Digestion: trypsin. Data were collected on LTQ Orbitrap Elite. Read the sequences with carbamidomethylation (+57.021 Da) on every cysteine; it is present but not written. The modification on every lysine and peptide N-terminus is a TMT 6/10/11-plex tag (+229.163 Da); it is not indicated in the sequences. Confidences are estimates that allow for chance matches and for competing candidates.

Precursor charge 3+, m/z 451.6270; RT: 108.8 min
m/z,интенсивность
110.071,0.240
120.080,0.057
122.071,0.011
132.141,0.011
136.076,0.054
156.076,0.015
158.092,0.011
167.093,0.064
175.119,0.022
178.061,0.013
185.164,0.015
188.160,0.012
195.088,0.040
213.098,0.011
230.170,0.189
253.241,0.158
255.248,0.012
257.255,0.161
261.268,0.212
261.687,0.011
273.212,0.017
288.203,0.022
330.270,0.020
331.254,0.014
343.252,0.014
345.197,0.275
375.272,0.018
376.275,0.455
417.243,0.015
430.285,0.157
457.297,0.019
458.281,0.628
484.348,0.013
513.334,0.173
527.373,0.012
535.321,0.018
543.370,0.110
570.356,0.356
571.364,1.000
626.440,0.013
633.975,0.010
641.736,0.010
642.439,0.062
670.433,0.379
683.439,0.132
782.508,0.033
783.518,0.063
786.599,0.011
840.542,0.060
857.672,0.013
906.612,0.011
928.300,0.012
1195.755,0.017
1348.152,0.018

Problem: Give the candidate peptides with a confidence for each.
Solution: DILVLGHK (99%)

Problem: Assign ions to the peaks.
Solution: 571.364: b3, 458.281: b2, 376.275: y1, 670.433: b4, 570.356: y3, 345.197: b1, 110.071: imm. H, 230.170: cleaved tag, 513.334: y2, 430.285: a2, 683.439: y4, 543.370: a3, 167.093: int(GH-CO), 783.518: b5, 642.439: a4, 840.542: b6, 195.088: int(GH), 782.508: y5

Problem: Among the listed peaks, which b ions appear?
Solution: b1, b2, b3, b4, b5 and b6.